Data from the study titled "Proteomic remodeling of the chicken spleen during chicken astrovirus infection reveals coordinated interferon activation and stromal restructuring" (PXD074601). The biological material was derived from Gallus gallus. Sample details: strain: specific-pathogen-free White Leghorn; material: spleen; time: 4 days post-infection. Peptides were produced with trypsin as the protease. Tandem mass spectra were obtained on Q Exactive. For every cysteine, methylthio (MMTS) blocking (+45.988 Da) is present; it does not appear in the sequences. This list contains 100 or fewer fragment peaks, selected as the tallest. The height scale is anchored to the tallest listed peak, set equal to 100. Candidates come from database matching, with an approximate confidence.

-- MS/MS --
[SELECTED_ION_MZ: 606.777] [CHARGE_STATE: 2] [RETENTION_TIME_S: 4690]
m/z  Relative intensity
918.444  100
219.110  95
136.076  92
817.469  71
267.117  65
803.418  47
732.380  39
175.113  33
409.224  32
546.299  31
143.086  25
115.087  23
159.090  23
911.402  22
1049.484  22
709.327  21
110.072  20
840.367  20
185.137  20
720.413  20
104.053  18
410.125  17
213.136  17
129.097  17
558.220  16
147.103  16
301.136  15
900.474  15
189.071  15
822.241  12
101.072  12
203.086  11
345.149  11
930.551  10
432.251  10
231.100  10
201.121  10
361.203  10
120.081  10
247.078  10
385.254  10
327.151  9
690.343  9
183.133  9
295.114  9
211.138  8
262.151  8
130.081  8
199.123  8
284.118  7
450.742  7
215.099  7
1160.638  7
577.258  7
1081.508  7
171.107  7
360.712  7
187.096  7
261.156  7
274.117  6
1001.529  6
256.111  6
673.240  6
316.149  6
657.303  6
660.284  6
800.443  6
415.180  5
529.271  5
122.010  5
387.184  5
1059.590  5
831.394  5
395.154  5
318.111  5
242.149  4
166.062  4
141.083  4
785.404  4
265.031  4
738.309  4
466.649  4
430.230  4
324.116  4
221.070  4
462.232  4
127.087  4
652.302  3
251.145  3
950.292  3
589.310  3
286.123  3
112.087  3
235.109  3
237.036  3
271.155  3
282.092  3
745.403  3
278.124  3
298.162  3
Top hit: YMDAWNAVSR, probability 99%
Calculated monoisotopic mass: 1211.5393 Da | Explained intensity: 33% | Backbone bonds with an ion: 6 of 9 | Protein match: Mitochondrial import inner membrane translocase subunit (TIMM13, R4GGQ4) | Species: Gallus gallus | Observed mass: 1211.539 Da | Order not fixed by the main ion series: N6-V8, S9-R10
Ion assignments: 104.053 is imm M, 112.087 is imm R-17, 136.076 is imm Y, 159.090 is imm W, 262.151 is y2, 267.117 is a2, 295.114 is b2, 318.111 is internal MDA, 529.271 is y5-17, 546.299 is y5, 732.380 is y6, 785.404 is y7-18, 803.418 is y7, 918.444 is y8, 1049.484 is y9
Apparently also in the isolation window: AASDIAMTELPPTHPIR, charge 3, m/z 607.32; its peaks: 385.254 is y3, 720.413 is y6, 817.469 is y7, 930.551 is y8, 1059.590 is y9, 1160.638 is y10